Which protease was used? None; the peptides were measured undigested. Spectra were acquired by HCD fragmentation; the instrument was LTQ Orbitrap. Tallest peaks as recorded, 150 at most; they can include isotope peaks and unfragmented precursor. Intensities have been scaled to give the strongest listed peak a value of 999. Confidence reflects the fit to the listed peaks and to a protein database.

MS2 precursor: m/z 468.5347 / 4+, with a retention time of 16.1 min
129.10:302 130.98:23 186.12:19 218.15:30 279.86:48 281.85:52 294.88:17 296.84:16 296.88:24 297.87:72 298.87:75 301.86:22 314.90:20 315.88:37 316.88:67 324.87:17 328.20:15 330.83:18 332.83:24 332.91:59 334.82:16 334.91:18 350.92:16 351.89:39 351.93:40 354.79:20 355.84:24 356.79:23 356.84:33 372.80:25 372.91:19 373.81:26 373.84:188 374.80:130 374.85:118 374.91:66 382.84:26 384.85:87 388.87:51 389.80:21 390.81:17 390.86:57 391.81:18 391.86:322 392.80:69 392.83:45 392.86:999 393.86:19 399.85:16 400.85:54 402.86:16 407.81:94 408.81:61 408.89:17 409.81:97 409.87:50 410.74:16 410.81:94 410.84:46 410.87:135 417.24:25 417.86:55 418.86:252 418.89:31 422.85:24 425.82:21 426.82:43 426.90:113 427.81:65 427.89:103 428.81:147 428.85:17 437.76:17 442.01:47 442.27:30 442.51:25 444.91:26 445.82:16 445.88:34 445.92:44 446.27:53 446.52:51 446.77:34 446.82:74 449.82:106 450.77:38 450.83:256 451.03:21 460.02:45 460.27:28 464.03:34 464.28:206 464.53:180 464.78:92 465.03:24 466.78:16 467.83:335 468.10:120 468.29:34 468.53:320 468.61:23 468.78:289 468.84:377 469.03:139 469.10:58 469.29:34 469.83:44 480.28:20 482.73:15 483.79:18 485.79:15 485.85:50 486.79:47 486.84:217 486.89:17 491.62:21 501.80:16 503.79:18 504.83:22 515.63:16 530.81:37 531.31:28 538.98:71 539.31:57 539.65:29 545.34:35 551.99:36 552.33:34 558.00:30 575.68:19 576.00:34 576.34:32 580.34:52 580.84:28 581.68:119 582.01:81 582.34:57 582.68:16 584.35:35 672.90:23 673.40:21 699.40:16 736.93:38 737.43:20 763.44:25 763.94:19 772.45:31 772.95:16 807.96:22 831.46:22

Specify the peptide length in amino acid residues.
Peptide length = 19 residues.

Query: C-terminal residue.
Alanine [A].

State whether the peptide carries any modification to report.
No modification to report.

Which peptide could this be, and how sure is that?
KKAAGAGKVTKSAQKAQKA
Confidence in the match: near certain, 99%

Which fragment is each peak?
b2++ 129.10
y2 218.15
y3-H2O 328.20
y4 417.24
precursor-H2O++++ 464.03
precursor-NH3++++ 464.28
precursor-NH3++++ iso1 464.53
precursor-NH3++++ iso2 464.78
precursor-NH3++++ iso3 465.03
precursor++++ 468.53
precursor++++ iso1 468.78
precursor++++ iso2 469.03
precursor++++ iso3 469.29
y9++ 480.28
y15+++ 491.62
y10++ 530.81
y10++ iso1 531.31
y17+++ 538.98
y17+++ iso1 539.31
y17+++ iso2 539.65
y5 545.34
b17+++ 551.99
b17+++ iso1 552.33
y11++ 580.34
y11++ iso1 580.84
y18+++ 581.68
y18+++ iso1 582.01
y18+++ iso2 582.34
y18+++ iso3 582.68
b7 584.35
y13++ 672.90
y15++ 736.93
y15++ iso1 737.43
y16-H2O++ 763.44
y16-H2O++ iso1 763.94
y16++ 772.45
y16++ iso1 772.95
y17++ 807.96
y8 831.46

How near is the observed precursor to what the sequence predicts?
Theory gives m/z 468.5351; the error is then -0.8 ppm.

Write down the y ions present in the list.
y2, y4, y5, y8, y9, y10, y11, y13, y15, y16, y17 and y18.